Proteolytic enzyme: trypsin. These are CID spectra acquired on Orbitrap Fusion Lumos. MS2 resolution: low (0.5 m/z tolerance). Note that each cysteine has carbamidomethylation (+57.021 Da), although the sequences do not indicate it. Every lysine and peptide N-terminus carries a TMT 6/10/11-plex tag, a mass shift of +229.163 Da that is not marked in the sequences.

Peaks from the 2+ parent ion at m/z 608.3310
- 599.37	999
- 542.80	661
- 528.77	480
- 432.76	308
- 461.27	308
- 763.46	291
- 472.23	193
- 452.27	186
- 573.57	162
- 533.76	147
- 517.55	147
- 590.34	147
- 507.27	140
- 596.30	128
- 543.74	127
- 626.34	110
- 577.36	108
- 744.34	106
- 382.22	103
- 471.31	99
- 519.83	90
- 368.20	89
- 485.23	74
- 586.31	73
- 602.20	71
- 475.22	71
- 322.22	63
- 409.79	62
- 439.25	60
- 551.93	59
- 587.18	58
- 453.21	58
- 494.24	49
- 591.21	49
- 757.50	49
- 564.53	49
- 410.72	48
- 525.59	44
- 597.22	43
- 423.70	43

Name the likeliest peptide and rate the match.
ELPGHTGYL, 0.98

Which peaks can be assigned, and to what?
ion	m/z
precursor-18^2	599.37
b8^2	542.80
b6^2	432.76
b7^2	461.27
b5	763.46
b2	472.23
y5	590.34
b4	626.34
y7	744.34
b5^2	382.22
y5 iso1	591.21

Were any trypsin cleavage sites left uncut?
No site was missed.

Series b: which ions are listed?
b2, b4, b5, b6, b7 and b8.

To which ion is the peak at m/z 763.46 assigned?
The signal at m/z 763.46 is annotated b5: the first 5 residues (ELPGH), charge 1+.

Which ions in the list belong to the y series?
y5 and y7.